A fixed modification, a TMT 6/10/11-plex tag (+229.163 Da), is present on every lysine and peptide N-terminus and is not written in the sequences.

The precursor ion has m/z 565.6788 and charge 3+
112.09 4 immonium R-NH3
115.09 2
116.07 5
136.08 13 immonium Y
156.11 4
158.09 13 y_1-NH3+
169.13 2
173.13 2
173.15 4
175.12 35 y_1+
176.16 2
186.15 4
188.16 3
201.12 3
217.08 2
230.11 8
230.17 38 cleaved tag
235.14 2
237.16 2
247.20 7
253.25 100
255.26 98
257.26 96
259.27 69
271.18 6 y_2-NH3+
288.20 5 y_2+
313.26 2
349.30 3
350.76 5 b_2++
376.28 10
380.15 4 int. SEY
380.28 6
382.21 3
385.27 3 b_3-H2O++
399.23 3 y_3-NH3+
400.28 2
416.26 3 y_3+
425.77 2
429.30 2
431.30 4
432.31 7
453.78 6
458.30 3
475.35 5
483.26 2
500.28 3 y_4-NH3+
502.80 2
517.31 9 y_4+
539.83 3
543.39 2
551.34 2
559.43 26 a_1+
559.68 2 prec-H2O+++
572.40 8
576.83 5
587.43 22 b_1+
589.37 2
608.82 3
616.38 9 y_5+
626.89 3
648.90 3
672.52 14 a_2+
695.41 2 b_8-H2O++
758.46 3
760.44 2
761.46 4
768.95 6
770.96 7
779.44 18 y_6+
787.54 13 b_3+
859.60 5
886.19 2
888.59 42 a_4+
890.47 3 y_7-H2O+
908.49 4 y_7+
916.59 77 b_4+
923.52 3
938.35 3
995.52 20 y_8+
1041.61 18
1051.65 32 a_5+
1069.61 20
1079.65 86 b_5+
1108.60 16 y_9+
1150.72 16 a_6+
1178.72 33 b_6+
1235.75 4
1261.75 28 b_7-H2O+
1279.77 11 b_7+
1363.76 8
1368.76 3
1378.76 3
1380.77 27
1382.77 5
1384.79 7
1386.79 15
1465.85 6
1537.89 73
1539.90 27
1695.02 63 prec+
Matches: {"KISEYVTQLR": 0.99}
PTMs: only the fixed ones; Molecular formula: C71[13C]8H133N17[15N]2O21; Precursor error: +0.8 ppm; Intensity explained: 47%; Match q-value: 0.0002; Protein match: Ferritin (KIW84_076769, A0A9D4W0Q4); Protein positions: 223-232; Order taken from the database: none

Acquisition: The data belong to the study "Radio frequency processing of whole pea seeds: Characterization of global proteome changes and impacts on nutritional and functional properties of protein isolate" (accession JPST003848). The material is from Lathyrus oleraceus subsp. oleraceus. Sample conditions: material: seed protein isolate. Protein cleavage by trypsin. Data acquired on Q Exactive.